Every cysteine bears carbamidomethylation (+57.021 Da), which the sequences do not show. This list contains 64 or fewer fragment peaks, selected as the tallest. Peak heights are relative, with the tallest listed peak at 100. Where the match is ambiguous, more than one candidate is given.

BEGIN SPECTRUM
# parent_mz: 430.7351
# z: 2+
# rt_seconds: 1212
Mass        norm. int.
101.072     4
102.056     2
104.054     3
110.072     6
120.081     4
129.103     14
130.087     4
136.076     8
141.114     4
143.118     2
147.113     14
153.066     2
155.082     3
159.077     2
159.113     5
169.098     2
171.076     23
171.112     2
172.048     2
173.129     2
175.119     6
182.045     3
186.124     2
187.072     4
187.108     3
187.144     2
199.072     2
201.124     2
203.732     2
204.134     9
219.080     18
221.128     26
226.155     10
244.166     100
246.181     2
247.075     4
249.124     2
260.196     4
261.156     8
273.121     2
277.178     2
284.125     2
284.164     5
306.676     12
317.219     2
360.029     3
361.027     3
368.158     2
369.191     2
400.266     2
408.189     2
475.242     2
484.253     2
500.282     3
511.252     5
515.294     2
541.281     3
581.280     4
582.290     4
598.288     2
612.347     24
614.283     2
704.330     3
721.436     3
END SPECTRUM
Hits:
#1 TFPDRPK (98%)
PTMs: none
Theoretical neutral mass: 859.4552 Da
Precursor mass error: +0.5 ppm
Explained intensity: 52%
Cleavages seen: 5 of 6
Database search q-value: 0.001
Source protein: Synemin (SYNM, O15061)
Residues: 444-450
Species: Homo sapiens
Order not fixed by the main ion series: T1-F2
Annotated peaks:
mz,ion
120.081,F immonium
129.103,y1-H2O
130.087,y1-NH3
147.113,y1
221.128,a2
226.155,y2-H2O
244.166,y2
249.124,b2
306.676,y5++
369.191,internal-PDR
400.266,y3
515.294,y4
612.347,y5

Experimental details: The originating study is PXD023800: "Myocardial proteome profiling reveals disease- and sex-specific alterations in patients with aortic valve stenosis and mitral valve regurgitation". The sample comes from Homo sapiens. The sample: run type: pooled QC; method: Q Exactive HF-X, label-free data-dependent acquisition, unfractionated. The proteins were cleaved with trypsin. The peptide ions were fragmented by HCD.